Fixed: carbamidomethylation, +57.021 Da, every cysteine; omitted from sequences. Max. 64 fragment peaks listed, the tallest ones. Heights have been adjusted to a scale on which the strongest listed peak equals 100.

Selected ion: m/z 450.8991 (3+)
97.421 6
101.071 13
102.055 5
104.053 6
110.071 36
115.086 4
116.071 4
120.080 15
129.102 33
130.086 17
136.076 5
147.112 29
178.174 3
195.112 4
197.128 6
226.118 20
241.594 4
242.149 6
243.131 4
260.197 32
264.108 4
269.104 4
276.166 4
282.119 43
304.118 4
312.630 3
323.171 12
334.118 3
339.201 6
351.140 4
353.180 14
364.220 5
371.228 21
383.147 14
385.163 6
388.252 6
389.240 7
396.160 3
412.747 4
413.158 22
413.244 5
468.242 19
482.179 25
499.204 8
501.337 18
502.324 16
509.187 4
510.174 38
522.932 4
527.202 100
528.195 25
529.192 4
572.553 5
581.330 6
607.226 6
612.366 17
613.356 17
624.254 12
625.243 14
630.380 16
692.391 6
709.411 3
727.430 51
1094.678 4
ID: SGHMNPPQIQ(deam)LK
Estimated confidence: 80%
Competing matches: SGHMNPPQ(deam)IQLK (20%)
Observed mass: 1349.675 Da
What each peak is, taking the likeliest candidate: y1 +K 147.112, y2 +L 260.197, y3 +Q(deam) 389.240, y4 +I 502.324, y5 +Q 630.380, y6 +P 727.430, y6(2+) 364.220, y7(2+) +P 412.747, b3 +SGH 282.119, b4 +M 413.158, b5 +N 527.202, b5(2+) 264.108, b6 +P 624.254, b6(2+) 312.630, y1-H2O 129.102, y1-NH3 130.086, y3-H2O 371.228, y5-NH3 613.356, b5-H2O 509.187, b5-NH3 510.174, b6-NH3 607.226, b6-NH3(2+) 304.118, a4 385.163, a5 499.204, internal PP 195.112, internal PQ 226.118, internal QI 242.149, internal IQ(deam) 243.131, internal HM 269.104, internal PPQ 323.171, internal PQI 339.201, internal HMN 383.147, internal PQIQ(deam) 468.242, internal PQIQ(deam)L 581.330, imm(Q) 101.071, imm(M) 104.053, imm(H) 110.071

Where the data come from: Material from Xenopus tropicalis was analysed. Sample details: material: whole embryo lysate, soluble fraction; genotype: mink1 crispant; treatment: Cas9 with mink1 sgRNA injection; time: stage 11.5. MS/MS acquired on LTQ Orbitrap Elite.